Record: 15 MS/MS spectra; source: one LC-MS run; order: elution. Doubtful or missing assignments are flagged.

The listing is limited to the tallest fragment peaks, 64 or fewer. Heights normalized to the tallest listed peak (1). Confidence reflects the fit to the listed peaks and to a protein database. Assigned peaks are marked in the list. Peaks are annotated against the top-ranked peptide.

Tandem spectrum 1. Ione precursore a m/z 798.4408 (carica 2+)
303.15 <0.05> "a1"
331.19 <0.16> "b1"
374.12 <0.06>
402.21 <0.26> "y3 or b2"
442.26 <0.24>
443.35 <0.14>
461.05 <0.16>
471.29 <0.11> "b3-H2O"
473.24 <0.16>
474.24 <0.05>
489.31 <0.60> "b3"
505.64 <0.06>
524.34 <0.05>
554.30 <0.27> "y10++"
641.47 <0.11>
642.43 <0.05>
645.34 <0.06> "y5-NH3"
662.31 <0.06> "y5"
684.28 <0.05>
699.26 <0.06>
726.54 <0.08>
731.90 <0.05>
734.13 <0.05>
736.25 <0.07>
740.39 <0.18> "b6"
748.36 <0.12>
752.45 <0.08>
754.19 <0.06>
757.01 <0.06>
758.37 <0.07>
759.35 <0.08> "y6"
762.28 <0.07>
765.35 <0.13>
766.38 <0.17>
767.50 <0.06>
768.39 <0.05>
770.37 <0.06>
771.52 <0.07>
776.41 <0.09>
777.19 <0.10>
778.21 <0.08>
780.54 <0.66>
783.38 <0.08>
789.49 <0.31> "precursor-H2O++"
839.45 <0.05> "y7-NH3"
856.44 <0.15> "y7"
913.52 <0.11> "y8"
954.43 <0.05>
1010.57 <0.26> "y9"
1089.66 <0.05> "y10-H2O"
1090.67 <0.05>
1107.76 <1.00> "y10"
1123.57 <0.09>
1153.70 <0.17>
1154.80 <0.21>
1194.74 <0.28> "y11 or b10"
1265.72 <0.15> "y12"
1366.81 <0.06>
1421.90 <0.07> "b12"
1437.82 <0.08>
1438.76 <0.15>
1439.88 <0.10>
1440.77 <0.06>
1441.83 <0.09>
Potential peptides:
1. (tmt)-TASPPGPPPYGK(ac)R	99%
Modifications: a TMT 6/10/11-plex tag on the N-terminus and acetylation on K12
Mass error: +0.0 ppm
From protein: Atrophin-1 (ATN1, P54259)

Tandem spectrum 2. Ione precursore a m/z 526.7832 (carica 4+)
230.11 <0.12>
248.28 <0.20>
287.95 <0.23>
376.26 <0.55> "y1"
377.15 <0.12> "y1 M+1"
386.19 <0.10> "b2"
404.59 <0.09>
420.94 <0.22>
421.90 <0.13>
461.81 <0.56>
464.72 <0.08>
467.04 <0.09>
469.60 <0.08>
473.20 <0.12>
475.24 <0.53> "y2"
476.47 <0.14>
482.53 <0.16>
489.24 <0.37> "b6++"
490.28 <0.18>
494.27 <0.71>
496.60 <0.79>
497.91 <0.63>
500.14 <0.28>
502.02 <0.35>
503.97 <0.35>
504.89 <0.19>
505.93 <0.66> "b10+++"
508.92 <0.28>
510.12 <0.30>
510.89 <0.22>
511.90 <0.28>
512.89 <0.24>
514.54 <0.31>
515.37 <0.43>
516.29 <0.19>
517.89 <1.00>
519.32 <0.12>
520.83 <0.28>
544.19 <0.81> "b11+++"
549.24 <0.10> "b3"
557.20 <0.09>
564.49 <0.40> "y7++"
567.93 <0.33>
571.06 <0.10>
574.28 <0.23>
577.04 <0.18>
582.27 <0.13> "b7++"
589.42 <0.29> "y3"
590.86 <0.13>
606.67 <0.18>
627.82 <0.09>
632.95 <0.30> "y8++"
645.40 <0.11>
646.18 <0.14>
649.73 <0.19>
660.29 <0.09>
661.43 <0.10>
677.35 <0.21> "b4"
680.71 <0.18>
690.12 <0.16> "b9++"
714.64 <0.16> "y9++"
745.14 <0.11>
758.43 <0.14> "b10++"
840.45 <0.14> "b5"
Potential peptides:
1. (tmt)-GVYQYHWQSHNVK(tmt)	99%
Modifications: a TMT 6/10/11-plex tag on the N-terminus and a TMT 6/10/11-plex tag on K13
Mass error: -0.9 ppm
From protein: Unconventional myosin-Ie (MYO1E, Q12965)

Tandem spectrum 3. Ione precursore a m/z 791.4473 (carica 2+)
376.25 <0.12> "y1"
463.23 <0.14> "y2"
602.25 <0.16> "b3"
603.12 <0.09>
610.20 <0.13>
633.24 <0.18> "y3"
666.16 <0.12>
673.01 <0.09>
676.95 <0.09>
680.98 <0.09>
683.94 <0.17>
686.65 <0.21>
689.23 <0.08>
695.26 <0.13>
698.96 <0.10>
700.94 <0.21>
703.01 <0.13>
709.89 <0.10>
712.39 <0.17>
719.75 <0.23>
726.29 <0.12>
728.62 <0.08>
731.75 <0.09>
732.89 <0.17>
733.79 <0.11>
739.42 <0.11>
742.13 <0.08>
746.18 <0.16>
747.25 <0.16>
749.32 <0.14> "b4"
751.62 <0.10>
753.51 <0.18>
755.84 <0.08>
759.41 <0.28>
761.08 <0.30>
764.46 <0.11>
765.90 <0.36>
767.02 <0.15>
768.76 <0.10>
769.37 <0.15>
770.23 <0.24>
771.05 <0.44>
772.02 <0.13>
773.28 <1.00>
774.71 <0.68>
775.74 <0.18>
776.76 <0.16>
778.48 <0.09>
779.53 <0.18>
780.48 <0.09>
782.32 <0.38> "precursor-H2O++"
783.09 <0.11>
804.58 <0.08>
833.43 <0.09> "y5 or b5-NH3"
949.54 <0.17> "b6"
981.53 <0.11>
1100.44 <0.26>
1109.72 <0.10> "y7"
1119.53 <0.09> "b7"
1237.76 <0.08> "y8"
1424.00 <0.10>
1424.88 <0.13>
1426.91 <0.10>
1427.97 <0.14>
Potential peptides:
1. (tmt)-DQEFTVK(ac)SK(tmt)	90%
Modifications: a TMT 6/10/11-plex tag on the N-terminus, acetylation on K7 and a TMT 6/10/11-plex tag on K9
Mass error: -1.0 ppm
From protein: Filamin-A (FLNA, P21333)

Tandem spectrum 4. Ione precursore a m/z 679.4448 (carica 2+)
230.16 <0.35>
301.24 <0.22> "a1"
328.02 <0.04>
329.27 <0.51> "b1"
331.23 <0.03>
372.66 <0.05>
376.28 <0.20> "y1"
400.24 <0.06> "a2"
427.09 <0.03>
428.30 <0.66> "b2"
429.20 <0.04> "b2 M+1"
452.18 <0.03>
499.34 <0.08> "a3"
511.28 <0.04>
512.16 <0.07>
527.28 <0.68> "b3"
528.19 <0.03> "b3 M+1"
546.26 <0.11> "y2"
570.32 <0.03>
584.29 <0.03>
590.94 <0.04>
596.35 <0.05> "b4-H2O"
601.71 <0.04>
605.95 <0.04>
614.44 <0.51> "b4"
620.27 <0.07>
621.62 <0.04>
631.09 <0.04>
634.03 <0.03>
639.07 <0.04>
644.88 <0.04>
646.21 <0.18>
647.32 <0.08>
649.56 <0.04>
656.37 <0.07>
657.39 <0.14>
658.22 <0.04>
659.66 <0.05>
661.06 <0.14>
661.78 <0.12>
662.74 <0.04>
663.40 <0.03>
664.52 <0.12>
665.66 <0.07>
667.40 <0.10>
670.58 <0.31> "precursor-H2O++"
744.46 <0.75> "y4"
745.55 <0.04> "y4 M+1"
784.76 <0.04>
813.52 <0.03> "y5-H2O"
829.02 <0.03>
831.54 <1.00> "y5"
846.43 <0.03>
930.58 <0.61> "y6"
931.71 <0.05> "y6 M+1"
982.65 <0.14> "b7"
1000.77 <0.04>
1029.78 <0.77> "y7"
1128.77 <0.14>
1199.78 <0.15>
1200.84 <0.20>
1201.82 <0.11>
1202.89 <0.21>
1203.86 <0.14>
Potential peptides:
1. (tmt)-VVVSPTK(ac)K(tmt)	99%
Modifications: a TMT 6/10/11-plex tag on the N-terminus, acetylation on K7 and a TMT 6/10/11-plex tag on K8
Mass error: +0.3 ppm
From protein: Nucleolin (NCL, P19338)

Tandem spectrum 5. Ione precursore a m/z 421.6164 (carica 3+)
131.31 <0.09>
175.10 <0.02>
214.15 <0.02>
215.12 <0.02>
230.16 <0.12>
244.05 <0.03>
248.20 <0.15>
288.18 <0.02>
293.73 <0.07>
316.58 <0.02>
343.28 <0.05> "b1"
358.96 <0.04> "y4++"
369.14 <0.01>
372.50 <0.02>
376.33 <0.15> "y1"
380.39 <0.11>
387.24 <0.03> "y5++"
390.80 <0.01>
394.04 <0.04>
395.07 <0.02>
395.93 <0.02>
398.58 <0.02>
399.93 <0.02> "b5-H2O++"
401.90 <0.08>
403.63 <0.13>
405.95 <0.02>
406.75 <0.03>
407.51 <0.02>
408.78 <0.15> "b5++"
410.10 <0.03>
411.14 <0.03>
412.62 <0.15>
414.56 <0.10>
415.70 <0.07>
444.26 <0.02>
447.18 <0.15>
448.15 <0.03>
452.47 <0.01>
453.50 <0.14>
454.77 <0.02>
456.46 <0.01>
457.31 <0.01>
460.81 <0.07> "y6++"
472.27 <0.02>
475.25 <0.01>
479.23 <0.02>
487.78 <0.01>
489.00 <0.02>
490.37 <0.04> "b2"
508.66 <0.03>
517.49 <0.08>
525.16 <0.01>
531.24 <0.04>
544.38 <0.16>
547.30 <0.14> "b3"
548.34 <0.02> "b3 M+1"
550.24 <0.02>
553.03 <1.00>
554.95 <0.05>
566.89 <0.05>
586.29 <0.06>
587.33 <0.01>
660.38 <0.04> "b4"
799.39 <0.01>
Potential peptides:
1. (tmt)-LFGIRAK(tmt)	99%
Modifications: a TMT 6/10/11-plex tag on the N-terminus and a TMT 6/10/11-plex tag on K7
Mass error: -0.2 ppm
From protein: Large ribosomal subunit protein eL13 (RPL13, P26373)

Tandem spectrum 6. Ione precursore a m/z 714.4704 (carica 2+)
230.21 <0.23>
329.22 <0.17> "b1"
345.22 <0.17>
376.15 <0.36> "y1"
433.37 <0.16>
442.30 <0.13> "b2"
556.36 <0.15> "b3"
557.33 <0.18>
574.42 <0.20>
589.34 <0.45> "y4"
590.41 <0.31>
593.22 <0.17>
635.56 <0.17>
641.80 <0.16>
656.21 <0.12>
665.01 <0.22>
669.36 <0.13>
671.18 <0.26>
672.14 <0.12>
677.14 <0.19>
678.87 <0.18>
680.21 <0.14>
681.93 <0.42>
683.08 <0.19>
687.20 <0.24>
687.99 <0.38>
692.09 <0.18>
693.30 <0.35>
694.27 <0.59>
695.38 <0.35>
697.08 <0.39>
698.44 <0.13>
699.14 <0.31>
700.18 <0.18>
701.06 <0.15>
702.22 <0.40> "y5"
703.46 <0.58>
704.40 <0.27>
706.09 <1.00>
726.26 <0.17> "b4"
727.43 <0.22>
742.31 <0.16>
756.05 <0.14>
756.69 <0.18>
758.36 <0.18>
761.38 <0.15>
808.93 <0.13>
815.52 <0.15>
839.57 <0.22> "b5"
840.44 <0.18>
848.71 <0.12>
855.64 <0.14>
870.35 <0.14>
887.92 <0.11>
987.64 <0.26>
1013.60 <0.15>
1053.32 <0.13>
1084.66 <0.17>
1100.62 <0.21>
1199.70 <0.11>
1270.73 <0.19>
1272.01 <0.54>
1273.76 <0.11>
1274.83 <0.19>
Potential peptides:
1. (tmt)-VLNK(ac)LGGVK(tmt)	98%
Modifications: a TMT 6/10/11-plex tag on the N-terminus, acetylation on K4 and a TMT 6/10/11-plex tag on K9
Mass error: -1.0 ppm
From protein: Copper transport protein ATOX1 (ATOX1, O00244)

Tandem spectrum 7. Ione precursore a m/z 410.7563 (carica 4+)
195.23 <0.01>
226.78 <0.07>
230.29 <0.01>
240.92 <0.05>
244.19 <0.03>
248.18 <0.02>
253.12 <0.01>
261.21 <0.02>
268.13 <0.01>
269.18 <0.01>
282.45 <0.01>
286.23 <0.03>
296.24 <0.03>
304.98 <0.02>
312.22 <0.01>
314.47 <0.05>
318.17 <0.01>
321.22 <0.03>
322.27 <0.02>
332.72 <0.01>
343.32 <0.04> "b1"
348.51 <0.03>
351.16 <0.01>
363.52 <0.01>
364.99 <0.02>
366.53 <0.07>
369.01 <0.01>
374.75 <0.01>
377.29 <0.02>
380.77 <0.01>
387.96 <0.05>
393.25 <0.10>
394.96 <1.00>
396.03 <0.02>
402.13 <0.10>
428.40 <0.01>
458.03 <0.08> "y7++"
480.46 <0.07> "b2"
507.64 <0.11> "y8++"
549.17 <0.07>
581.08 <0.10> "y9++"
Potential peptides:
1. (tmt)-LHM(ox)VLRPFLLR	95%
Modifications: a TMT 6/10/11-plex tag on the N-terminus and oxidation on M3
Mass error: +0.1 ppm
From protein: SWI/SNF-related matrix-associated actin-dependent regulator of chromatin subfamily A member 5 (SMARCA5, O60264)

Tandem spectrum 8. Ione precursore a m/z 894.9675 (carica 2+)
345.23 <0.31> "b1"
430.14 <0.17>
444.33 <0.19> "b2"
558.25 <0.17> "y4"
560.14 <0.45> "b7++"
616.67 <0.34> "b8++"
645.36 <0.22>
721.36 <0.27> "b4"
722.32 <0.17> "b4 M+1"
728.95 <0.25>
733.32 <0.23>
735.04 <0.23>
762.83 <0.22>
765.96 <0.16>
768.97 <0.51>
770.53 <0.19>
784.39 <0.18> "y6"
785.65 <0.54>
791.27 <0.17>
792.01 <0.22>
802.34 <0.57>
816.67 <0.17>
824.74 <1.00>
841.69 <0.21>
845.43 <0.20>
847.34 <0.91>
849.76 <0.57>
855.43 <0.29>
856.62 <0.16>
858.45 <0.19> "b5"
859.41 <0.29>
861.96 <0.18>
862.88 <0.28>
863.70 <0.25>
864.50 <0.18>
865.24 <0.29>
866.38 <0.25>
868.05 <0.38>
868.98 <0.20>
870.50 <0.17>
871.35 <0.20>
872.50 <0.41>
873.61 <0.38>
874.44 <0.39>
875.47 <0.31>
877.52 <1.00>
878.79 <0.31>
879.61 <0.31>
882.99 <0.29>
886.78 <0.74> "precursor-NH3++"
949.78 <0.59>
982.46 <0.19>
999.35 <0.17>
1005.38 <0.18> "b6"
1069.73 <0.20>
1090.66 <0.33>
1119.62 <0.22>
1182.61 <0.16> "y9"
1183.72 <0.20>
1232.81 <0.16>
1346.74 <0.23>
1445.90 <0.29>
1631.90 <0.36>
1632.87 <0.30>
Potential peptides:
1. (tmt)-DVYNHFLLYYGR	90%
Modifications: a TMT 6/10/11-plex tag on the N-terminus
Mass error: +0.4 ppm
From protein: Transcription elongation factor SPT6 (SUPT6H, Q7KZ85)

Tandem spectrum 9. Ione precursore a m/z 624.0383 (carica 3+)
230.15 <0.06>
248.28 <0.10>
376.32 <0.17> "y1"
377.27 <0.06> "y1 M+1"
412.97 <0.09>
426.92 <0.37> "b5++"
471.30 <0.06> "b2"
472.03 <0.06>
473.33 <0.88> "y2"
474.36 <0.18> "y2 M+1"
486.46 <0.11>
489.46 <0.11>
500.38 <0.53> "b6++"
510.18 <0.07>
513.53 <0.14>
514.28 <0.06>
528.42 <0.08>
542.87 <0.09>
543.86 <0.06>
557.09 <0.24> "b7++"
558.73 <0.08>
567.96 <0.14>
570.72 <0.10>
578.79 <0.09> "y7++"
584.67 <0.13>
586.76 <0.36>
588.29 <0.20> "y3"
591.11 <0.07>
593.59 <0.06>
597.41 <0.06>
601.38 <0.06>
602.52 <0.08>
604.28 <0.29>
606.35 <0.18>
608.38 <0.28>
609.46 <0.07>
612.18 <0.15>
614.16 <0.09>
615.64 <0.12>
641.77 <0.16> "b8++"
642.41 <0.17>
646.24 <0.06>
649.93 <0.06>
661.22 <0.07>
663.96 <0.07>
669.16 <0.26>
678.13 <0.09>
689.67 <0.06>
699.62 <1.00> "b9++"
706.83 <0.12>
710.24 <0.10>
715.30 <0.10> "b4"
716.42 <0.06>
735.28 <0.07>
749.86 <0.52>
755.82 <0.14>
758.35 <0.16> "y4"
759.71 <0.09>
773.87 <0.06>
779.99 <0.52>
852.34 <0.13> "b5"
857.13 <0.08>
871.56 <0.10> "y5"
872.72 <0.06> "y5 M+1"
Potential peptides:
1. (tmt)-IQPFHFIK(ac)DPK(tmt)	99%
Modifications: a TMT 6/10/11-plex tag on the N-terminus, acetylation on K8 and a TMT 6/10/11-plex tag on K11
Mass error: +0.7 ppm
From protein: F-box only protein 22 (FBXO22, Q8NEZ5)

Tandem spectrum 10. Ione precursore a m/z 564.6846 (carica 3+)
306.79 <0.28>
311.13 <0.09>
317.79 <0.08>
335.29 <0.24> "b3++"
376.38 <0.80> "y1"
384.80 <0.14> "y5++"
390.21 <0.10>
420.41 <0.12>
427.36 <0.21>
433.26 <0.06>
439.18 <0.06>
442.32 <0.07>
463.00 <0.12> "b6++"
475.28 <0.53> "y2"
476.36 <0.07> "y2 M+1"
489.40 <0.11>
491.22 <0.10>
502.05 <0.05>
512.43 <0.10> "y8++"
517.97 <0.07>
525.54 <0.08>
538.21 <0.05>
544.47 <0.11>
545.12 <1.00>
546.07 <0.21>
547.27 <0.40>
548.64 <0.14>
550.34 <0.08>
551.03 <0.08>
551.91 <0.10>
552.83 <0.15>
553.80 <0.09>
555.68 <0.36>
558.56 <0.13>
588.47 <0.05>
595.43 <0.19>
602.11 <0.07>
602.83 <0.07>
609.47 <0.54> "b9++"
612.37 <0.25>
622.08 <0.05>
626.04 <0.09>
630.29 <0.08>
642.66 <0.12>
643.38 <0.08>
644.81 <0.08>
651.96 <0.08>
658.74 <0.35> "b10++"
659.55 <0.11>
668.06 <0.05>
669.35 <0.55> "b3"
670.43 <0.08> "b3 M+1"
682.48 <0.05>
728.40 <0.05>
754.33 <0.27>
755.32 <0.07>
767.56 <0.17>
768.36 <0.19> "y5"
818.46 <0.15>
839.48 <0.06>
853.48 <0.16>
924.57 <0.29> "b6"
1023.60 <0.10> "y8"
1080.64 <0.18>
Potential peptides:
1. (tmt)-WPRPASPPVVK(tmt)	80%
2. none of these	20%

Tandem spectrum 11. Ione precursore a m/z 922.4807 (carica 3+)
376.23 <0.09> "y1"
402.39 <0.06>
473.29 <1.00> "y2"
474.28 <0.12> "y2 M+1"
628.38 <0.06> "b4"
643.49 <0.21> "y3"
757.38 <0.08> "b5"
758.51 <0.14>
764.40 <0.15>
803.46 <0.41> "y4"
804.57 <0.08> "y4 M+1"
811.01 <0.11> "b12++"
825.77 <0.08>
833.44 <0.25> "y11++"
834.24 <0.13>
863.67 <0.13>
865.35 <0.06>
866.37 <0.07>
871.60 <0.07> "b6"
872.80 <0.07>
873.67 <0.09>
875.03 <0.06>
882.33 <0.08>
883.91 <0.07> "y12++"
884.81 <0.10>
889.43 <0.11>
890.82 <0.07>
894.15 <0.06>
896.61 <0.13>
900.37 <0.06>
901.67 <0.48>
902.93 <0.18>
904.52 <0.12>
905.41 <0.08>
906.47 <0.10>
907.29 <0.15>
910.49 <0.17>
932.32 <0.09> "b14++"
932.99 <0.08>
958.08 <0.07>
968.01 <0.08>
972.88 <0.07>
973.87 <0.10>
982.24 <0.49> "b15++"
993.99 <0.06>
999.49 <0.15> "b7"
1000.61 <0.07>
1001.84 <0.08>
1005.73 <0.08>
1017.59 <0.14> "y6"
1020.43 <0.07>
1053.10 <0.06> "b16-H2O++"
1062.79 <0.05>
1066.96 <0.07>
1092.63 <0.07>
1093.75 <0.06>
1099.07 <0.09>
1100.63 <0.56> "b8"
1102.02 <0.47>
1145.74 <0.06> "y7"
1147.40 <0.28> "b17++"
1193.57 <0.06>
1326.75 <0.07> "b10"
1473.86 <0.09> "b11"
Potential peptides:
1. (tmt)-DGLLENQTPEFFQDVC(cam)K(ac)PK(tmt)	99%
Modifications: a TMT 6/10/11-plex tag on the N-terminus, carbamidomethylation on C16, acetylation on K17 and a TMT 6/10/11-plex tag on K19
Mass error: +2.0 ppm
From protein: Fatty acid synthase (FASN, P49327)

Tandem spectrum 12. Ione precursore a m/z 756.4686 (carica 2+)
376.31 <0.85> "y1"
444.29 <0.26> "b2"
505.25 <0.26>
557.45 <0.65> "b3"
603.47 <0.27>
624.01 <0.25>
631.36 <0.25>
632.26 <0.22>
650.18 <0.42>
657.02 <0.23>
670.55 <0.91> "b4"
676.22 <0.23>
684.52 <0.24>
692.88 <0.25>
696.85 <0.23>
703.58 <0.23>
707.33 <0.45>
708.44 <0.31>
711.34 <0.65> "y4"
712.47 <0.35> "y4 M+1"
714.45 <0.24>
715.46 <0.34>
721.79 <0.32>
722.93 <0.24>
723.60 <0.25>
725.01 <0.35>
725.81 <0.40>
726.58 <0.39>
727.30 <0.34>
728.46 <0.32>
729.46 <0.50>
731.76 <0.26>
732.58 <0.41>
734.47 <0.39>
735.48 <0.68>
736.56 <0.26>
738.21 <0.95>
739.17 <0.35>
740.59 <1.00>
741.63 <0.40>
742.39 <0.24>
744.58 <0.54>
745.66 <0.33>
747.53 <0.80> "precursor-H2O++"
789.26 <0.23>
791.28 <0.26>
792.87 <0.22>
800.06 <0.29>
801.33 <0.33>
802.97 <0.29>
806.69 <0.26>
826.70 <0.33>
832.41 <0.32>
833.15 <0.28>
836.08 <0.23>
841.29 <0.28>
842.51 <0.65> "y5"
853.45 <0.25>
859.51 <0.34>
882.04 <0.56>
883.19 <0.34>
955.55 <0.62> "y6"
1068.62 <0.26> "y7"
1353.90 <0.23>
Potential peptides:
1. (tmt)-TLLLMSFTK(tmt)	99%
Modifications: a TMT 6/10/11-plex tag on the N-terminus and a TMT 6/10/11-plex tag on K9
Mass error: +1.8 ppm
From protein: Trafficking protein particle complex subunit 10 (TRAPPC10, P48553)

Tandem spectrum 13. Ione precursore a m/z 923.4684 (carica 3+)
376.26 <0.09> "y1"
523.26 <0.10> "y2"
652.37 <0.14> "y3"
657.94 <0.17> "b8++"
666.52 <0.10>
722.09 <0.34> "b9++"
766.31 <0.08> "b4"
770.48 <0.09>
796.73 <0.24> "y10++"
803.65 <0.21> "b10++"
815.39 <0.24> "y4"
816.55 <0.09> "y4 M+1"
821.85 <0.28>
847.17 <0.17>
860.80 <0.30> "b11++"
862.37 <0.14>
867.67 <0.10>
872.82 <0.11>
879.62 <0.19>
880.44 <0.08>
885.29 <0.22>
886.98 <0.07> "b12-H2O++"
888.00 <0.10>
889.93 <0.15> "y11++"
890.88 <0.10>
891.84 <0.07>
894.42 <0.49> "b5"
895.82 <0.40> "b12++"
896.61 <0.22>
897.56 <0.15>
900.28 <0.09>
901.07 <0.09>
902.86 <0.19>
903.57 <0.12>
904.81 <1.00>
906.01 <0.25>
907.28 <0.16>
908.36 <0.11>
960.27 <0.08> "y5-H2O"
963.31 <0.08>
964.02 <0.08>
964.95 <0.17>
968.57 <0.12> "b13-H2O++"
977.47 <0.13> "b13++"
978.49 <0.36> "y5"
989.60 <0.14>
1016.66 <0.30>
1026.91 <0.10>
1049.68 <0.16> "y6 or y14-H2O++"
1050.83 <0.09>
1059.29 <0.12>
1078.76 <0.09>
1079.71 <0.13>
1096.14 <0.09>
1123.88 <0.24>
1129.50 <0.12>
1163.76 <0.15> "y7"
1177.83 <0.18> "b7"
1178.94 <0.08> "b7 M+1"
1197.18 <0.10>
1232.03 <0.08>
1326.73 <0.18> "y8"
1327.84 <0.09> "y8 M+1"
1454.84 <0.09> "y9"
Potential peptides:
1. (tmt)-FEFLQPWHQYNAYYEFK(tmt)	99%
Modifications: a TMT 6/10/11-plex tag on the N-terminus and a TMT 6/10/11-plex tag on K17
Mass error: -0.2 ppm
From protein: Splicing factor, suppressor of white-apricot homolog (SFSWAP, Q12872)

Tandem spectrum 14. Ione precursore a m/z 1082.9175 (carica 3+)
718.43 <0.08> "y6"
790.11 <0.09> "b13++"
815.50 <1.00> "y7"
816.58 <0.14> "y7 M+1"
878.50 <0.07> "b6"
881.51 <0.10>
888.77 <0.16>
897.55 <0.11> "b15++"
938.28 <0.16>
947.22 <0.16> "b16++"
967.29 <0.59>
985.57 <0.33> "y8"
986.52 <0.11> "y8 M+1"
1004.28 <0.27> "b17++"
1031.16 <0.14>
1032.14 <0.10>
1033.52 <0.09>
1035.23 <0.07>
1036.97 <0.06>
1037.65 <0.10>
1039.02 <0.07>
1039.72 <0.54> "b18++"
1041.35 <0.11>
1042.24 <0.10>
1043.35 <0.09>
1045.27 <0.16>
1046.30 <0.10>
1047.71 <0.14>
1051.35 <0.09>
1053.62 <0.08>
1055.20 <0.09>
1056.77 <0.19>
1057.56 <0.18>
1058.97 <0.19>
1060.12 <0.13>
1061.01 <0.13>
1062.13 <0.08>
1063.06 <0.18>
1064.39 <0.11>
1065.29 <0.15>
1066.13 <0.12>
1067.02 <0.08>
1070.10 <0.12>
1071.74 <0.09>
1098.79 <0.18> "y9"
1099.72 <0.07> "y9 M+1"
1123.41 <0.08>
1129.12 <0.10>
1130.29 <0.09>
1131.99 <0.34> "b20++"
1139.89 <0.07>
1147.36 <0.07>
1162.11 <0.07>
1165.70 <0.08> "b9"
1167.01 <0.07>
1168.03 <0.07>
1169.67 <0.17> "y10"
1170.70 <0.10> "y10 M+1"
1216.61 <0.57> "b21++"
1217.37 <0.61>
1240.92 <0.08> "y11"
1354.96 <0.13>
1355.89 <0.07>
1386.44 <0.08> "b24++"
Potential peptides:
1. (tmt)-VPHSLDLSSPNMANTVNAALK(ac)PLETLSR	90%
Modifications: a TMT 6/10/11-plex tag on the N-terminus and acetylation on K21
Mass error: +0.8 ppm
From protein: E3 ubiquitin-protein ligase HUWE1 (HUWE1, Q7Z6Z7)

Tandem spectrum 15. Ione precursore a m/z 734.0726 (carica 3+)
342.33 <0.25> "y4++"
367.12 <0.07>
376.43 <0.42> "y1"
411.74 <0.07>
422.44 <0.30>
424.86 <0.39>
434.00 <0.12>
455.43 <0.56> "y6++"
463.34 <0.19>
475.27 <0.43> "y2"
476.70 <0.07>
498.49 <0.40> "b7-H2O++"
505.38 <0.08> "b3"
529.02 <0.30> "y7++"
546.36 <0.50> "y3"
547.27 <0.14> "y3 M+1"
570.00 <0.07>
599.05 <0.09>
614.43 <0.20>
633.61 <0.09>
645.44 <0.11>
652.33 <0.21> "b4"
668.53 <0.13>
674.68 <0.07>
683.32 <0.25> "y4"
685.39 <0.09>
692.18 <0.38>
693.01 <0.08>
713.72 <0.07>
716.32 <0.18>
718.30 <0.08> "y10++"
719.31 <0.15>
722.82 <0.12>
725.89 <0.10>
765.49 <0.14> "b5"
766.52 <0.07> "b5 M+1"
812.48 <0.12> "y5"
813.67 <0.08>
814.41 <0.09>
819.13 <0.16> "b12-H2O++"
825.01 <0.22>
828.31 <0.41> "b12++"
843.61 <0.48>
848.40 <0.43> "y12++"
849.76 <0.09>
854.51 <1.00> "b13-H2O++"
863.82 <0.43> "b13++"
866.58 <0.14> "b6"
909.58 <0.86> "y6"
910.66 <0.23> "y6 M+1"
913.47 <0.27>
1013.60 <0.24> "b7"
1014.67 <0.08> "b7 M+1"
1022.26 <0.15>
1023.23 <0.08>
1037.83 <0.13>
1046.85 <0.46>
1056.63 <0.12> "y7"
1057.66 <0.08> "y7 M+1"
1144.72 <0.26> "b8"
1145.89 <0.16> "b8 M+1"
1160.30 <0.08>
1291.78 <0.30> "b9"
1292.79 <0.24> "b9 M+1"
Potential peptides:
1. (tmt)-GFAFITFMFPEHAVK(tmt)	99%
Modifications: a TMT 6/10/11-plex tag on the N-terminus and a TMT 6/10/11-plex tag on K15
Mass error: +0.1 ppm
From protein: Probable RNA-binding protein 19 (RBM19, Q9Y4C8)

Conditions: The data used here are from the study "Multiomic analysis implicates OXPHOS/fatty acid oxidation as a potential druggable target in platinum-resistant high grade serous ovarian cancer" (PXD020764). Sample from Homo sapiens. Sample details: material: cells; health: high grade serous ovarian cancer; extract: acetyl-lysine peptide enrichment (acetylome); multiplexed conditions: cell line pairs (platinum-sensitive and resistant), carboplatin 8 h, 24 h or vehicle, plus bridge channel. Enzyme: trypsin. The measurements used Orbitrap Fusion as the mass spectrometer and CID for fragmentation. Fragment masses are of low resolution, good to about 0.5 m/z.